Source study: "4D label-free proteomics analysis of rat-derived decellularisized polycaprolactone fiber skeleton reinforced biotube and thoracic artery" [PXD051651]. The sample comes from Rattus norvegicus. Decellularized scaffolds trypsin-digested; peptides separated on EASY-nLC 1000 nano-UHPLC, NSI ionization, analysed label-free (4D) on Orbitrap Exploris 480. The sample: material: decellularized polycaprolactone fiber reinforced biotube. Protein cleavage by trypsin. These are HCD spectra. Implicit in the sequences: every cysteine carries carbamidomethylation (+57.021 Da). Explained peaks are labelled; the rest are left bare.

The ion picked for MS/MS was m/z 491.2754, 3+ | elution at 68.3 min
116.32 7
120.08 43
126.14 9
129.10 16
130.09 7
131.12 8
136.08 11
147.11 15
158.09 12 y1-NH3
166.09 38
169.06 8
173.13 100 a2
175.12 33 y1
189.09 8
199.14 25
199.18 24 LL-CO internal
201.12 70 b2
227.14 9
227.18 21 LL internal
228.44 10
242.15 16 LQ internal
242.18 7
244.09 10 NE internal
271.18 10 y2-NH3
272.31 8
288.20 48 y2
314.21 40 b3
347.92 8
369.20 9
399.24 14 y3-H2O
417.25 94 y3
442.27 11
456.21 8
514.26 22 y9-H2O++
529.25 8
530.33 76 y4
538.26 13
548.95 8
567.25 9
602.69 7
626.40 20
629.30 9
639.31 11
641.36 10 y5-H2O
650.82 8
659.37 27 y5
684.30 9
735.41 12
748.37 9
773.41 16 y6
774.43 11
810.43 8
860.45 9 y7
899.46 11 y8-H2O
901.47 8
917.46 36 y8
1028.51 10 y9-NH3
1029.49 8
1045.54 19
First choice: SLLLQGSNEIELR
Estimated probability: 99%
Modified residues: none; Molecular formula: C63H110N18O22; Theoretical neutral mass: 1470.8042 Da; Precursor error: +0.1 ppm; Matched intensity: 62%; From protein: Collagen alpha-1(I) chain (Col1a1, P02454); Observed mass: 1470.804 Da